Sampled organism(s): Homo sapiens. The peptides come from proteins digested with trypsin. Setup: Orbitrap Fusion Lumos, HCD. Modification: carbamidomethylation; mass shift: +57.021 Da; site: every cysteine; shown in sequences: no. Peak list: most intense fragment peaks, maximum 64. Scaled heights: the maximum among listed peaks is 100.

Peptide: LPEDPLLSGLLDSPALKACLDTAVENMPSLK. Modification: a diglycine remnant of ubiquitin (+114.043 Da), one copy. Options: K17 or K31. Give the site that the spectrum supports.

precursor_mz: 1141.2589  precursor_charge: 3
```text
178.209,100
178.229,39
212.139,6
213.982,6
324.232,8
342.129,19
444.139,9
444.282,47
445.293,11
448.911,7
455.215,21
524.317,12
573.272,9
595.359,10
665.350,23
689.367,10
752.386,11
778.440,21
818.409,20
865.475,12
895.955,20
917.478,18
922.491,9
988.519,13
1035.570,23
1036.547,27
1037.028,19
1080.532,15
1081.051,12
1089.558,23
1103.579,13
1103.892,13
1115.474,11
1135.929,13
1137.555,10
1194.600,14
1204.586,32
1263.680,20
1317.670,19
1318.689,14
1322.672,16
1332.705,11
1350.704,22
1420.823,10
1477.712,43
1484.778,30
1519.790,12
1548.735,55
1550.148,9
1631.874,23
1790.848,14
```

K17 accounts for y4 at 444.282, y13 at 1477.712 and y14 at 1548.735, which K31 cannot do. K17 is the modified position, so the peptide reads LPEDPLLSGLLDSPALK[+114.0429]ACLDTAVENMPSLK.

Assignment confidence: confident
Ions assigned: 342.129 [internal PED], 444.282 [y4], 455.215 [b4], 524.317 [internal PALK[+114.0429]], 595.359 [internal PALK[+114.0429]A], 665.350 [b6], 689.367 [y6], 778.440 [b7], 818.409 [y7], 865.475 [b8], 895.955 [y15^2+], 917.478 [y8], 922.491 [b9], 988.519 [y9], 1035.570 [b10], 1036.547 [y18^2+], 1089.558 [y10], 1137.555 [y20^2+], 1204.586 [y11], 1263.680 [b12], 1317.670 [y12], 1322.672 [y24^2+], 1332.705 [b13-18], 1350.704 [b13], 1477.712 [y13], 1548.735 [y14], 1631.874 [b16], 1790.848 [y15]